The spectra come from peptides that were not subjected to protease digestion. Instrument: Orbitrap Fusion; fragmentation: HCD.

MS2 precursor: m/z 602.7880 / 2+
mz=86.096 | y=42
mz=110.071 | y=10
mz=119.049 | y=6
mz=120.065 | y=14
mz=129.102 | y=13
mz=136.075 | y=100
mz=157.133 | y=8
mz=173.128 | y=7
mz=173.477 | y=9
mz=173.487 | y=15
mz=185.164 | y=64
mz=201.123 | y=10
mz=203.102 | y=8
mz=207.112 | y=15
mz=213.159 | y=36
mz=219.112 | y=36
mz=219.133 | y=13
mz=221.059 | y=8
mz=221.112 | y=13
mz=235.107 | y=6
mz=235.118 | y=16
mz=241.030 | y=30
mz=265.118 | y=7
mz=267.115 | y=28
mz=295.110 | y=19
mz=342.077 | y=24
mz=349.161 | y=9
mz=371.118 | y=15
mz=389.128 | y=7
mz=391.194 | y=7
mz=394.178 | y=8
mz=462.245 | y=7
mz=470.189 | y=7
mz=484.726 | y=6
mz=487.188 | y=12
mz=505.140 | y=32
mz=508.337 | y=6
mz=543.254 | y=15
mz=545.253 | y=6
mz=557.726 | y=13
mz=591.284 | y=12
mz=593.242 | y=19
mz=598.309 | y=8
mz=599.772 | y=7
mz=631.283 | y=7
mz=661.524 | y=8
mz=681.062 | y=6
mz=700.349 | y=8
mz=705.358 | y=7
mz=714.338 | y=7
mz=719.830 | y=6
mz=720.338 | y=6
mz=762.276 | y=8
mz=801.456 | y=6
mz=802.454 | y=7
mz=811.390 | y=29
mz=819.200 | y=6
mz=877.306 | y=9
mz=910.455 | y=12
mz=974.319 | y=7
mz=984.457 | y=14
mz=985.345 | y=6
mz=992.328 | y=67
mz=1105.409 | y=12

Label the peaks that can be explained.
- 86.096: imm L/I
- 110.071: imm H
- 120.065: y1
- 136.075: imm Y
- 203.102: y2-H2O
- 221.112: y2
- 267.115: a2
- 295.110: b2
- 349.161: y6-NH3(2+)
- 394.178: b3
- 462.245: int PHNL
- 543.254: b9(2+)
- 591.284: int PHNLE
- 714.338: y6
- 811.390: y7
- 910.455: y8
- 984.457: b8

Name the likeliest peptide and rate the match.
YMVPHNLETT (0.99)

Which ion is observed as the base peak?
The peak at m/z 136.075 belongs to imm Y, i.e. the immonium ion of tyrosine.